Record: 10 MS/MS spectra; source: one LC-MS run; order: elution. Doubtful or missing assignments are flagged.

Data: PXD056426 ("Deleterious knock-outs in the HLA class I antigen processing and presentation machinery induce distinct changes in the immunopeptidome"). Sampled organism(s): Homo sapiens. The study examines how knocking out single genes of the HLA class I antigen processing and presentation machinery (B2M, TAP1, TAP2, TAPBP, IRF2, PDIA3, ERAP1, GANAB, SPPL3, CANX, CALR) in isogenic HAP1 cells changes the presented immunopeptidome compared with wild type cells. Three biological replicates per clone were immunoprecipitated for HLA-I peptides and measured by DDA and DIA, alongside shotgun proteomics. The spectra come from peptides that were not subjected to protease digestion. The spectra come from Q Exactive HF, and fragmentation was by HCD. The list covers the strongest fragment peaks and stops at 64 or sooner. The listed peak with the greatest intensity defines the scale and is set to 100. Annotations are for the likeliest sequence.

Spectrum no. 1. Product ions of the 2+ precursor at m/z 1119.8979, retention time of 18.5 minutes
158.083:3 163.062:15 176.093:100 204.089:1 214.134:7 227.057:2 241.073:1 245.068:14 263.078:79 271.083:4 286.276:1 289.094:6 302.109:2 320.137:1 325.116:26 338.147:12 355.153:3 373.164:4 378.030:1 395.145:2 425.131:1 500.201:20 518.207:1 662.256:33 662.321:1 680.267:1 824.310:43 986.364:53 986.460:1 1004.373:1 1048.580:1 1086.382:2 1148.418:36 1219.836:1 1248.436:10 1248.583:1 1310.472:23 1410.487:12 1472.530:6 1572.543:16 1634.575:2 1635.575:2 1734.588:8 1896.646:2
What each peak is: none made
Hits: none found

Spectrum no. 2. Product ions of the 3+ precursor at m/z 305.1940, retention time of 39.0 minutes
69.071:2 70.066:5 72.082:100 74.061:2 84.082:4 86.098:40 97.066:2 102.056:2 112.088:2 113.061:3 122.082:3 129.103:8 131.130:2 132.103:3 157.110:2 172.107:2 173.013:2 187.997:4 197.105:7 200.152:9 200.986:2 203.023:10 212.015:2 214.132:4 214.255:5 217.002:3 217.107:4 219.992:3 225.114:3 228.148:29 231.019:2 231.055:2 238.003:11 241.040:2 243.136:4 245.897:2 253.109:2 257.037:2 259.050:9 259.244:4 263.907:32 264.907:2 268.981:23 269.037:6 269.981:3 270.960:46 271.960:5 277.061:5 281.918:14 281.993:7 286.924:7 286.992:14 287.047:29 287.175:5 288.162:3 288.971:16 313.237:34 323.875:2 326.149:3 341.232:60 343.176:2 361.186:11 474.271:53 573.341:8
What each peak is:
* 132.103 = y1
* 474.271 = y4
* 573.341 = y5
* 287.175 = y5(2+)
* 228.148 = b2
* 341.232 = b3
* 243.136 = y2-H2O
* 200.152 = a2
* 313.237 = a3
* 214.132 = int. GR
* 343.176 = int. GRE
* 72.082 = imm(V)
* 86.098 = imm(L/I)
* 102.056 = imm(E)
* 112.088 = imm(R-NH3)
Hits:
1) RALVGREL (likely, 70%)

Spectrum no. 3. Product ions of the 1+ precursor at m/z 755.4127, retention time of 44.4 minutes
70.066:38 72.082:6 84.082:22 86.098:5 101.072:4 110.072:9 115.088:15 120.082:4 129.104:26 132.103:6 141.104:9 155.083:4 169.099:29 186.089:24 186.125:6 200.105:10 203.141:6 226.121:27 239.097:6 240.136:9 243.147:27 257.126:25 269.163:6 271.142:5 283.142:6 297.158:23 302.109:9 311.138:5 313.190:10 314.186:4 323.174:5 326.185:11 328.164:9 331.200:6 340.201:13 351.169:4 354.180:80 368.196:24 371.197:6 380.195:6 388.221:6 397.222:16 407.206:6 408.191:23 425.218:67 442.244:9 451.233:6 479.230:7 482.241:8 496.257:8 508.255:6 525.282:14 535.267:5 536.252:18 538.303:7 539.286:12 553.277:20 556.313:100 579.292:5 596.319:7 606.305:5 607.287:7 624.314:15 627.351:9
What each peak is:
* 132.103 = y1
* 203.141 = y2
* 331.200 = y3
* 388.221 = y4
* 556.313 = y6
* 627.351 = y7
* 200.105 = b3
* 297.158 = b4
* 368.196 = b5
* 425.218 = b6
* 553.277 = b7
* 624.314 = b8
* 313.190 = y3-H2O
* 371.197 = y4-NH3
* 539.286 = y6-NH3
* 407.206 = b6-H2O
* 535.267 = b7-H2O
* 536.252 = b7-NH3
* 606.305 = b8-H2O
* 607.287 = b8-NH3
* 101.072 = a2
* 269.163 = a4
* 340.201 = a5
* 397.222 = a6
* 525.282 = a7
* 596.319 = a8
* 141.104 = int. AP-CO
* 169.099 = int. AP
* 186.089 = int. GQ
* 226.121 = int. GAP
* 240.136 = int. APA
* 257.126 = int. AGQ
* 328.164 = int. AGQA
* 354.180 = int. PAGQ
* 70.066 = imm(P)
* 86.098 = imm(L/I)
Hits:
1) AGAPAGQAL (likely, 70%)
2) PGAAGAQAL (long shot, 15%)
3) QAPQQAL (long shot, 10%)

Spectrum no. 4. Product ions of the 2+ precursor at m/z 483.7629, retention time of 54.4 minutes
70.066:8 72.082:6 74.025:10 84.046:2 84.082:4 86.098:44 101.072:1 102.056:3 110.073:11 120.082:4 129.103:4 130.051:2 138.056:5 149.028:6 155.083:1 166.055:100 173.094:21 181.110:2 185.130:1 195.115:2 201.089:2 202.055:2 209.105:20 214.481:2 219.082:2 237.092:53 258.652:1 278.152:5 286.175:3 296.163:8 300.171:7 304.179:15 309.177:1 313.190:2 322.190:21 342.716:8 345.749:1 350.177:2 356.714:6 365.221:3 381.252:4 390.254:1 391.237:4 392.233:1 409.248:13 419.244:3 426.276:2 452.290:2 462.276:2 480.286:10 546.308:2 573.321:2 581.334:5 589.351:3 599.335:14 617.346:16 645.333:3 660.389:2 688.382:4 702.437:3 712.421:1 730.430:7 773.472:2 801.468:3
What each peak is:
* 166.055 = y1
* 237.092 = y2
* 350.177 = y3
* 645.333 = y6
* 209.105 = b2
* 322.190 = b3
* 419.244 = b4
* 258.652 = b5(2+)
* 617.346 = b6
* 309.177 = b6(2+)
* 730.430 = b7
* 801.468 = b8
* 102.056 = y1-CH4SO
* 173.094 = y2-CH4SO
* 219.082 = y2-H2O
* 286.175 = y3-CH4SO
* 581.334 = y6-CH4SO
* 304.179 = b3-H2O
* 599.335 = b6-H2O
* 300.171 = b6-H2O(2+)
* 712.421 = b7-H2O
* 356.714 = b7-H2O(2+)
* 392.233 = b8-H2O(2+)
* 181.110 = a2
* 589.351 = a6
* 702.437 = a7
* 773.472 = a8
* 185.130 = int. AI
* 195.115 = int. PP
* 278.152 = int. PPT-H2O
* 296.163 = int. PPT
* 409.248 = int. IPPT
* 480.286 = int. PPTLA
* 70.066 = imm(P)
* 86.098 = imm(L/I)
* 110.073 = imm(H)
Hits:
1) HAIPPTLAM[+15.9949] (near certain, 98%)
Backbone bonds with an ion: 7 of 8
Species: Homo sapiens

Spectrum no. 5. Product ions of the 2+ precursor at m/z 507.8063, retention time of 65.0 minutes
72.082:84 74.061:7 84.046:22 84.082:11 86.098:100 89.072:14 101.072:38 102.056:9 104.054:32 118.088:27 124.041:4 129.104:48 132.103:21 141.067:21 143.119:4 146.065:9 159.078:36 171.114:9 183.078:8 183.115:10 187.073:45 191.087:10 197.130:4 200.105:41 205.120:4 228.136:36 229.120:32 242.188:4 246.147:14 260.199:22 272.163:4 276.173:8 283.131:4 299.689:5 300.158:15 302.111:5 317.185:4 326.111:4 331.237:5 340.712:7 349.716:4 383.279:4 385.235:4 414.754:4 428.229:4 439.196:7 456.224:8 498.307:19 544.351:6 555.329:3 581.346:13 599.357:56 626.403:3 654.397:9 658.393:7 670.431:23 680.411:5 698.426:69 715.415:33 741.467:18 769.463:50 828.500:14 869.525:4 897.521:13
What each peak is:
* 118.088 = y1
* 246.147 = y2
* 317.185 = y3
* 383.279 = b3
* 498.307 = b4
* 599.357 = b5
* 698.426 = b6
* 349.716 = b6(2+)
* 769.463 = b7
* 385.235 = b7(2+)
* 897.521 = b8
* 228.136 = y2-H2O
* 229.120 = y2-NH3
* 300.158 = y3-NH3
* 581.346 = b5-H2O
* 680.411 = b6-H2O
* 340.712 = b6-H2O(2+)
* 670.431 = a6
* 741.467 = a7
* 869.525 = a8
* 143.119 = int. VA-CO
* 171.114 = int. VA
* 200.105 = int. AQ
* 272.163 = int. TVA
* 72.082 = imm(V)
* 74.061 = imm(T)
* 84.046 = imm(Q-NH3)
* 86.098 = imm(L/I)
* 101.072 = imm(Q)
Hits:
1) RIIDTVAQV (very likely, 95%)
Backbone bonds with an ion: 6 of 8
Species: Homo sapiens
Probable co-eluting peptide: GELGNGNIKL [z=2] - y1 132.103, b2 187.073, y2 260.199, y5 544.351, y6 658.393, y7 715.415, y8 828.500

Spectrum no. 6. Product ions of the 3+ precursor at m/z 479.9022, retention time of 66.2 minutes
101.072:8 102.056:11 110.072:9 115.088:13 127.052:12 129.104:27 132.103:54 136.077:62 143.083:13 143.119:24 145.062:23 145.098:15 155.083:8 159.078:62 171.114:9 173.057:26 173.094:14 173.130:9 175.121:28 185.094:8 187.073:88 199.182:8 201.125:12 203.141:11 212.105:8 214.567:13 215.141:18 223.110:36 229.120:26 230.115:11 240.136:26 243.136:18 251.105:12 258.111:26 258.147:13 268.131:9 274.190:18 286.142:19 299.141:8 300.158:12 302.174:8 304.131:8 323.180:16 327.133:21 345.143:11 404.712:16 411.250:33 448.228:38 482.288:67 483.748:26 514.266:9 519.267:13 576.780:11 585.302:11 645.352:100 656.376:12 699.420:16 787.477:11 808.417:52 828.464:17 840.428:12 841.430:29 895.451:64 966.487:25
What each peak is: none made
Hits: no confident match

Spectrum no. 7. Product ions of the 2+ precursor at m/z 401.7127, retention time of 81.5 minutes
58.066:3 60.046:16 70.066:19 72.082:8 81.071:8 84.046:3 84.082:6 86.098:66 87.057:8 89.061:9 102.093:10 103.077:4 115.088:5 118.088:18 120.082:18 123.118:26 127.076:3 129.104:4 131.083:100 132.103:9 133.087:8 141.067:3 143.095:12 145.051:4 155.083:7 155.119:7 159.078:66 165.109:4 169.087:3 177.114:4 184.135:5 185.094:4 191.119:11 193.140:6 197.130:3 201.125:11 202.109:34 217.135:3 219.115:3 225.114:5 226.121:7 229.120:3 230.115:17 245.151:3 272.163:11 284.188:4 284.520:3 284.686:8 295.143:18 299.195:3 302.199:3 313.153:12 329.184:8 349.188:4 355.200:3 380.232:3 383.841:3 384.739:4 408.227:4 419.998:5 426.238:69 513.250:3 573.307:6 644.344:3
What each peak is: none made
Hits: no peptide assigned

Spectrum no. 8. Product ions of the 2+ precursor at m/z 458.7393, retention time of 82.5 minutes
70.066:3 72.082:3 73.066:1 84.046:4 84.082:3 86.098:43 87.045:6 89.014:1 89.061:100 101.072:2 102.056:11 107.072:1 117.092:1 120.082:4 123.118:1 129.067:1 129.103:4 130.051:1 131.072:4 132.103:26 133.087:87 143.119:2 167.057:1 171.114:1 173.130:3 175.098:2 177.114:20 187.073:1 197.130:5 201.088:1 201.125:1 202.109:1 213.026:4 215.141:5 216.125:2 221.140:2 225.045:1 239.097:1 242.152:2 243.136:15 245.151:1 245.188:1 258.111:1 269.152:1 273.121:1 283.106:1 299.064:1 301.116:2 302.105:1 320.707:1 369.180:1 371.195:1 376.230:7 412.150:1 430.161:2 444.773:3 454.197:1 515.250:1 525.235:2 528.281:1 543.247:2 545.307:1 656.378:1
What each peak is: none made
Hits: no peptide assigned

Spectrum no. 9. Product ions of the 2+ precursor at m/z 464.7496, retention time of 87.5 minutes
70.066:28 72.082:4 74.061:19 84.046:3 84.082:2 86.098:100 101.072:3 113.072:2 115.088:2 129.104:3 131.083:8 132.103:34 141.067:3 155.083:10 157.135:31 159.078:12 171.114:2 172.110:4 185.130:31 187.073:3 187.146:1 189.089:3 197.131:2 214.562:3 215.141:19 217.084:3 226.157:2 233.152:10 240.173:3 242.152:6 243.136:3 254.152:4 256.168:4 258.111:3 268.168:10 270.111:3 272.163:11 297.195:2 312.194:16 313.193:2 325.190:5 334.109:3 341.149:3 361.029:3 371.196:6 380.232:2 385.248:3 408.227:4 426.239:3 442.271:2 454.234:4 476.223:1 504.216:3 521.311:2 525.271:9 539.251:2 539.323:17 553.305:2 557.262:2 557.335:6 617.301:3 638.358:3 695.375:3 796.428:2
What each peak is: none made
Hits: unassigned

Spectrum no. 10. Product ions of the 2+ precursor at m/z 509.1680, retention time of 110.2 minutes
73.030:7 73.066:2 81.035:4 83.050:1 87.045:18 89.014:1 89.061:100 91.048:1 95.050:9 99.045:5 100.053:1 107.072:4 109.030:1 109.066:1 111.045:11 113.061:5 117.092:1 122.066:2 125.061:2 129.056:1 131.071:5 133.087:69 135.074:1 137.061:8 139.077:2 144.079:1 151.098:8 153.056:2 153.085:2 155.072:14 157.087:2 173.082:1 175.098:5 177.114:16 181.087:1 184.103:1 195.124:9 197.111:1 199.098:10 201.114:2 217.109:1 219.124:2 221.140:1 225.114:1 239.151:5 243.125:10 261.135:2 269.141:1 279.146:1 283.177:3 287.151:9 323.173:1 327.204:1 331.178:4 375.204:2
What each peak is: none made
Hits: unknown